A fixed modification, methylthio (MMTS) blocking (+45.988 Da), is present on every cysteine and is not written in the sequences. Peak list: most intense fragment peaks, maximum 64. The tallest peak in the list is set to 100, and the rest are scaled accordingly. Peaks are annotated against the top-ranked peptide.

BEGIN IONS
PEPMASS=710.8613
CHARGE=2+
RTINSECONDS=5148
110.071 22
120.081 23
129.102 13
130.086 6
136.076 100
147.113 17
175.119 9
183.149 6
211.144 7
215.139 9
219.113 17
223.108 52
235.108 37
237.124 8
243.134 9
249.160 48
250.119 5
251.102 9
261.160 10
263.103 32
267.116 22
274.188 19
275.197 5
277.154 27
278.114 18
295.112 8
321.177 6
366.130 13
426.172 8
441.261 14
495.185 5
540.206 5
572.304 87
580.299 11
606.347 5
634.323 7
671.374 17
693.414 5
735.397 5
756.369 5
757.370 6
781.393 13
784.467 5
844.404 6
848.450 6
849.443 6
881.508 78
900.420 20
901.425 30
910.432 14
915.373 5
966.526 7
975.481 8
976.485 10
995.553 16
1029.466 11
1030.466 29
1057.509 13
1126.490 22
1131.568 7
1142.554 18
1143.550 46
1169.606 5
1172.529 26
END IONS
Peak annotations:
- immonium F, 120.08
- y1-H2O, 129.10
- y1-NH3, 130.09
- immonium Y, 136.08
- y1, 147.11
- int(PL-CO), 183.15
- int(PL), 211.14
- a2, 235.11
- int(YN-CO), 250.12
- b2, 263.10
- int(YN), 278.11
- y8(2+), 441.26
- b4, 540.21
- y5, 572.30
- y6, 671.37
- y8, 881.51
- y9, 995.55
- b9-H2O, 1057.51
Possible sequences:
- DFYNPLVPEAQK: 0.99
Mods: none
Monoisotopic mass: 1419.7034 Da
Cleavages seen: 6 of 11
Protein match: Claudin-3 (Cldn3, Q63400)
Residues: 145-156
Precursor neutral mass: 1419.708 Da
Order not fixed by the main ion series: D1-F2, P5-L6, P8-Q11
Apparently also in the isolation window: YILEGSGYFDVR, 2+, precursor 709.85. Ions: y1 175.12, y2 274.19, b2 277.15, y6 756.37, y8 900.42, y9 1029.47, y10 1142.55

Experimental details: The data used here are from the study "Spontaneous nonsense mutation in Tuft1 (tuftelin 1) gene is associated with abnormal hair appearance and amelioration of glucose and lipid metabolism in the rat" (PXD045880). The material is from Rattus norvegicus. Recorded for this sample: strain: BXH6 recombinant inbred; material: liver; genotype: wild type. The proteins underwent trypsin digestion. Instrument = Orbitrap Exploris 480; fragmentation = HCD.